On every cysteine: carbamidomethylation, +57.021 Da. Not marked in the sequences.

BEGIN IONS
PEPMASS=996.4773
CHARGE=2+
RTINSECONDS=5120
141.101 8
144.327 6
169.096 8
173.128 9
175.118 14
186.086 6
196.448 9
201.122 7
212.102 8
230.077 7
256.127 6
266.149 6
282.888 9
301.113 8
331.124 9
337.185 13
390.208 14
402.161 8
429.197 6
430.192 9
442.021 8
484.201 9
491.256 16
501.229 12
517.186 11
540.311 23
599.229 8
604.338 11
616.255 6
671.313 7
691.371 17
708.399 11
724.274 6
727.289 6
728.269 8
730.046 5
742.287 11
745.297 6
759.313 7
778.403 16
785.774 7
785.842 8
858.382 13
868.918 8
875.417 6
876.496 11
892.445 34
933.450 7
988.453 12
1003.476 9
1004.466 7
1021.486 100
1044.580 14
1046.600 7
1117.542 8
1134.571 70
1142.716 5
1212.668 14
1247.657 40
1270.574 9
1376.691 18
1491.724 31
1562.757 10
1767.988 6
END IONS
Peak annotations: y9 1021.486, y10 1134.571, y11 1247.657, y8 892.445, y13 1491.724, y12 1376.691, y6 691.371, y4 491.256, y7 778.403, y3 390.208, y1 175.118, b8 858.382, b5 501.229, y5 604.338, y14 1562.757, b4 430.192, int. TDN 331.124, y9-H2O 1003.476, a2 173.128, b5-NH3 484.201, y10-NH3 1117.542, int. TDNA 402.161, int. DNA 301.113, b6-NH3 599.229, b7-NH3 728.269, int. DN 230.077, b2 201.122, y9-NH3 1004.466, b6 616.255, int. NA 186.086, y8-NH3 875.417, b7 745.297, b7-H2O 727.289, int. ADEL 429.197
Best candidate: VTDNADELIENSSLTSQR (99%)
Modified residues: none
Formula: C80H134N24O35
Theoretical neutral mass: 1990.9443 Da
Intensity explained: 67%
Cleavages seen: 14 of 17
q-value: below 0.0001
Protein: Kinectin 1 (KTN1, A0A671USX8)
Position in protein: 1208-1225
Species: Sparus aurata
Stretches of unproven order: V1-T2, D3-N4, S16-Q17

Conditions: Organism(s): Sparus aurata. Experimental condition: material: skin mucus; treatment: hypoxia. Protease for the digest: trypsin. Acquisition instrument: Q Exactive.